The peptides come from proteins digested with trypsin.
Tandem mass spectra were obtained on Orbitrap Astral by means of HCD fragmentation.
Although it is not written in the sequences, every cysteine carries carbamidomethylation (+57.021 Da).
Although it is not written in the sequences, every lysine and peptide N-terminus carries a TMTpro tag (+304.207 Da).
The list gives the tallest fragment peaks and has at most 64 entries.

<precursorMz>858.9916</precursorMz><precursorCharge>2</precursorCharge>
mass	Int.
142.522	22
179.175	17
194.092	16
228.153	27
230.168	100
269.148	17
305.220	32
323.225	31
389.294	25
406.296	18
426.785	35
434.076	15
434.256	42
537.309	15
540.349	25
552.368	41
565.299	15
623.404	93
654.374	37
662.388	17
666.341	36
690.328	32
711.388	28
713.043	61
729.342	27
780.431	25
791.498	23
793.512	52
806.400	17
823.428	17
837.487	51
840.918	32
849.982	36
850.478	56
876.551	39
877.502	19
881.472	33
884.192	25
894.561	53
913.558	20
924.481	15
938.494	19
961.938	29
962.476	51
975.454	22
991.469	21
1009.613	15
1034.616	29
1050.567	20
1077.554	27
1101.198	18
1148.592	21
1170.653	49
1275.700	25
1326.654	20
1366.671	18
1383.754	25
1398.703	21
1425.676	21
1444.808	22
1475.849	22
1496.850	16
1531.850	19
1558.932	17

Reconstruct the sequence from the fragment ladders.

The 2+ precursor at m/z 858.9916 corresponds to a neutral mass of 1715.969 Da.

y ions: C-terminus first, starting mass water plus a proton (19.018):
y2 552.368: +533.350 = maybe K(+304.21) + T; order not shown
y3 623.404: +71.036 = A
y5 793.512: +170.108 = maybe A + V, or G + L/I; order not shown
y6 894.561: +101.049 = T
What remains between the final y ion and the whole peptide (MH+)? 822.41 = a stretch that the mass alone does not identify

b ions in order from the N-terminus, measured from a proton (1.007):
b1 434.256: +433.249 = E with the terminal +304.21
b2 565.299: +131.043 = M
b3 666.341: +101.042 = T
b4 823.428: +157.087 = R(+0.98)
b5 924.481: +101.053 = T

The steps fix EMTR(+0.98)T<gap 170.108>A<gap 533.350>, where a mass stands for residues that they leave open.

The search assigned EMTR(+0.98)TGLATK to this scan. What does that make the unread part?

170.108 Da is GL, whose residues add up to 170.106.
533.350 Da is TK(+304.21), whose residues add up to 533.350.
The whole peptide comes to 1715.974 Da, against 1715.969 measured.

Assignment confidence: 90%
Fragment matches: {"434.256": "b1", "537.309": "a2", "552.368": "y2", "565.299": "b2", "623.404": "y3", "666.341": "b3", "793.512": "y5", "806.400": "b4-NH3", "823.428": "b4", "849.982": "precursor-H2O 2+", "850.478": "precursor-NH3 2+", "876.551": "y6-H2O", "894.561": "y6", "924.481": "b5", "1034.616": "y7-NH3", "1077.554": "b7-NH3", "1148.592": "b8-NH3"}